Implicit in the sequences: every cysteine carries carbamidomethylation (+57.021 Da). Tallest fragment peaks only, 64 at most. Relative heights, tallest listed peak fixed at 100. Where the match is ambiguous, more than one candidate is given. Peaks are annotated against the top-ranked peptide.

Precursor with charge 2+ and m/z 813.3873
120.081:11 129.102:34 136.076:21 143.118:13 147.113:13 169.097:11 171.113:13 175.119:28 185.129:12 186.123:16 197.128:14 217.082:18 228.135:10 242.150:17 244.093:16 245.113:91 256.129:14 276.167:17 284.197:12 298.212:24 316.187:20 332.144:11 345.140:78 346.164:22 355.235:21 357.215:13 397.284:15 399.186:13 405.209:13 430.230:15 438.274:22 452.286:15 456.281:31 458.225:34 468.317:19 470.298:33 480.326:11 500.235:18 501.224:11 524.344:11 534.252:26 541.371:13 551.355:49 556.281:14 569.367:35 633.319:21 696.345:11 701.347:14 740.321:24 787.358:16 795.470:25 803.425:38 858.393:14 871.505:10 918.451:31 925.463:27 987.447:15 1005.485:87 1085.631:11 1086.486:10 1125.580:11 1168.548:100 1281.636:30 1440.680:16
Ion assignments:
| m/z | ion |
|---|---|
| 136.076 | immonium Y |
| 175.119 | y1+ |
| 217.082 | b2+ |
| 276.167 | y2+ |
| 345.140 | b3+ |
| 405.209 | y3+ |
| 430.230 | a4+ |
| 458.225 | b4+ |
| 534.252 | y4+ |
| 633.319 | y5+ |
| 696.345 | y12-H2O++ |
| 803.425 | y7+ |
| 918.451 | y8+ |
| 1005.485 | y9+ |
| 1168.548 | y10+ |
| 1281.636 | y11+ |
Likeliest peptide: TDQLYSDGLVEETR, almost certain
Modified residues: none; Chemical formula: C68H108N18O28; Precursor mass error: +1.2 ppm; Cleavages seen: 11 of 13; Stretches of unproven order: T1-D2, G8-L9

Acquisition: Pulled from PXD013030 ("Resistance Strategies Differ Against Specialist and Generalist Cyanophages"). The sample: organism: Synechococcus; treatment: cyanophage infection. Digest: trypsin. The mass spectrometer used was Q Exactive, with HCD as the fragmentation method.